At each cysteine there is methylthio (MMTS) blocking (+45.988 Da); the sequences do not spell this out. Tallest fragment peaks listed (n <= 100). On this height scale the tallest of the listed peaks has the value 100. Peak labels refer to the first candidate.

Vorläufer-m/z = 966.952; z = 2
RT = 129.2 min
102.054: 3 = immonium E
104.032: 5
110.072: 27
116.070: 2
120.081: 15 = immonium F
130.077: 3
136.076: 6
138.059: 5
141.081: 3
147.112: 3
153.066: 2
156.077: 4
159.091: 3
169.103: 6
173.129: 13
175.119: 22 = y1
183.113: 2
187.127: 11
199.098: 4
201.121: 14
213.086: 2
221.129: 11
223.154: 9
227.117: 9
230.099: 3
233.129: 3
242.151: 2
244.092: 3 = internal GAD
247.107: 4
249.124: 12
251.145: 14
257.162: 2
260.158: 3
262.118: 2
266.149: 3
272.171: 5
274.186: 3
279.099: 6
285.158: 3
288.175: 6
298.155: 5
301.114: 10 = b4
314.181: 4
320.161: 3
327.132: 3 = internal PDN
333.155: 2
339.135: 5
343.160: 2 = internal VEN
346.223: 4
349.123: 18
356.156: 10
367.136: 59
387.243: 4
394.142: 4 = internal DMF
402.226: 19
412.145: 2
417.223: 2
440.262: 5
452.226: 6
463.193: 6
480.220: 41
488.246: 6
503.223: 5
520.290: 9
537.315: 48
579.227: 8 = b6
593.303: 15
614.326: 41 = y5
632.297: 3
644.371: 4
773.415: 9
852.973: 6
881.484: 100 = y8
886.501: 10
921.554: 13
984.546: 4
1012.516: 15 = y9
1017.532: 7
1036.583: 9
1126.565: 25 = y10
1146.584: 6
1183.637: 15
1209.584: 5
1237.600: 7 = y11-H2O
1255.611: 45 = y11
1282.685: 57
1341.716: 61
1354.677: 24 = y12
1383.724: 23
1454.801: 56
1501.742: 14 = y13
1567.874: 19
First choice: GGADMFVENMPGLPDNIR (near certain, 99%)
Modifications: none
Elemental formula: C82H129N23O27S2
Share of listed intensity explained: 30%
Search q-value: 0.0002
Source protein: Adipocyte plasma membrane-associated protein (APMAP, Q5ZIF1)
Organism: Gallus gallus
Likely also present: DNHLLGTFDLTGIPPAPR, 2+, precursor 967.51. Ions: y2 272.171, b3 367.136, y4 440.262, b4 480.220, y5 537.315, b5 593.303, y9 921.554, y10 1036.583, y13 1341.716, y14 1454.801, y15 1567.874

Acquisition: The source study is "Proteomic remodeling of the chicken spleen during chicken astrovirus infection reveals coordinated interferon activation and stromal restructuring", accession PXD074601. Species of origin: Gallus gallus. Conditions of this sample: strain: specific-pathogen-free White Leghorn; material: spleen; time: 4 days post-infection. Proteolysis was carried out with trypsin. Data acquired on Q Exactive.